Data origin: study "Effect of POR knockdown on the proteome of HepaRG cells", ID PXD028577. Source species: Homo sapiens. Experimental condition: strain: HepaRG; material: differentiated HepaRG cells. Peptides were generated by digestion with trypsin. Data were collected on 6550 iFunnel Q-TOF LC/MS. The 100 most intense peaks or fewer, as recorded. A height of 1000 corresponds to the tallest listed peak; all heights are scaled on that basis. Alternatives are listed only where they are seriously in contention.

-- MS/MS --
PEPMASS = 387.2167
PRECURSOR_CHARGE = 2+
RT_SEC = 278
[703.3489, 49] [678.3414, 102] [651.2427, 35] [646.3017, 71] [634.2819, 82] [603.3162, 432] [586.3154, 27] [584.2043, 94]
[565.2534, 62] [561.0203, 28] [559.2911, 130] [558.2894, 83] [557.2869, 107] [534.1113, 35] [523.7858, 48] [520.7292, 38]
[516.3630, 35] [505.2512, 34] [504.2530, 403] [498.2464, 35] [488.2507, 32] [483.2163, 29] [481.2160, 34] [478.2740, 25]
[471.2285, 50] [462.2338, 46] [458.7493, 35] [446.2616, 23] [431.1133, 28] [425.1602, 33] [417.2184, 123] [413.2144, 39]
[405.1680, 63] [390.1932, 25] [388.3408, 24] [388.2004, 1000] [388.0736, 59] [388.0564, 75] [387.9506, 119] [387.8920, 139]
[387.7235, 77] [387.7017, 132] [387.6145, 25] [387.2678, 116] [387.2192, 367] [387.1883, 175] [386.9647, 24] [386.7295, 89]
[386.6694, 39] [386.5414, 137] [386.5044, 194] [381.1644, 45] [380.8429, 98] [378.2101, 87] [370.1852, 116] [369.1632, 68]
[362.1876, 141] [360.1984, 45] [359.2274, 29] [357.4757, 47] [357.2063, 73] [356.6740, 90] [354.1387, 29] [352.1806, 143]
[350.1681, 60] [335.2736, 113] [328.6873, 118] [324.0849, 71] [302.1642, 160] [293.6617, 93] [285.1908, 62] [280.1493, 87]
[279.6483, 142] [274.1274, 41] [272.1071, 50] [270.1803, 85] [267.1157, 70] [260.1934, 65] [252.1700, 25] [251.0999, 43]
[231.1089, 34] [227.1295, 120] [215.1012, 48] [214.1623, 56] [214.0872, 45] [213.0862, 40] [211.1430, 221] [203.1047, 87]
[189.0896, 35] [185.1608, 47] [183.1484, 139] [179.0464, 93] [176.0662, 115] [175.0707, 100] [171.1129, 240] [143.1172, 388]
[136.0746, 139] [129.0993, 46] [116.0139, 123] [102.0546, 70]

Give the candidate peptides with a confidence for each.
1) AVVSGNAR - probable

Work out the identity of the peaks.
143.1172 is a2, 171.1129 is b2, 252.1700 is b3-H2O, 270.1803 is b3, 302.1642 is y6++, 357.2063 is b4, 360.1984 is y3, 378.2101 is prec-H2O++, 417.2184 is y4, 504.2530 is y5, 603.3162 is y6